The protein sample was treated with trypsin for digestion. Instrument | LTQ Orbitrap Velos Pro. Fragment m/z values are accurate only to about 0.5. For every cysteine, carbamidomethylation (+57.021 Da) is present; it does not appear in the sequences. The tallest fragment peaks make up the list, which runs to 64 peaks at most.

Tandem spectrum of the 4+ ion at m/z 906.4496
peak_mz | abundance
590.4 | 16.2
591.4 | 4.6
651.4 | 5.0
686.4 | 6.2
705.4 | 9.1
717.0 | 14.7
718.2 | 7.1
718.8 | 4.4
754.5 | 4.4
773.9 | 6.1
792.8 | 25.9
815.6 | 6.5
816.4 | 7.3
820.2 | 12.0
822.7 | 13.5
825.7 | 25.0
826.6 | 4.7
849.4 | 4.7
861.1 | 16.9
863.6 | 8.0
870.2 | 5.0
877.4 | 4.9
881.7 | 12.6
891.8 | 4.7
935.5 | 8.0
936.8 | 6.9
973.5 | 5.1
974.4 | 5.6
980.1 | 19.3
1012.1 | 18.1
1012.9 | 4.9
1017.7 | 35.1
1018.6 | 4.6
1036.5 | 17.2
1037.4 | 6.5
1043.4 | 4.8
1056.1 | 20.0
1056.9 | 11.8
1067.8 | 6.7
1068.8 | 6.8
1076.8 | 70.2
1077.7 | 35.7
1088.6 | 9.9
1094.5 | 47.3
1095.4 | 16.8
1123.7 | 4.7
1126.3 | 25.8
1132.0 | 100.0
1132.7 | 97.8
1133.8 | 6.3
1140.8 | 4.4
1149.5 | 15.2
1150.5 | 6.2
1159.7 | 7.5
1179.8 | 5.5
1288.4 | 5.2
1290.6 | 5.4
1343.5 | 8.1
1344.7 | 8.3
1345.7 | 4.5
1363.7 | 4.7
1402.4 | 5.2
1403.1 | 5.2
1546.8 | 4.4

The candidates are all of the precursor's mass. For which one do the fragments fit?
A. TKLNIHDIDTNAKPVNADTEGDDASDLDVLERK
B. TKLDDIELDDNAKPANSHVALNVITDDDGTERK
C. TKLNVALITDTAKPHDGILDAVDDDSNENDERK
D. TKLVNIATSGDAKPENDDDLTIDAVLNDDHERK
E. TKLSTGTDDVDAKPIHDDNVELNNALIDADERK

Answer: B
Matched b and y fragment ions: 11 for A, 36 for B, 5 for C, 8 for D and 10 for E.

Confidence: high, 99%
Peak identities: {"y31+++": 1132.0, "y20++": 1076.8, "y30+++": 1094.5, "y28+++": 1017.7, "b22+++": 792.8, "b23+++": 825.7, "y29+++": 1056.1, "y27+++": 980.1, "y9": 1036.5, "y24+++": 861.1, "y5": 590.4, "y10": 1149.5, "b20+++": 717.0, "y23+++": 822.7, "y6": 705.4, "b25++ or y12-H2O": 1344.7, "b12": 1343.5, "b7": 815.6, "y9 13C": 1037.4, "y10 13C": 1150.5, "b6": 686.4, "y14++": 773.9, "y24++": 1290.6, "b26++": 1402.4, "b16++": 877.4, "b9": 1043.4, "y5 13C": 591.4, "y21++": 1140.8, "y14": 1546.8}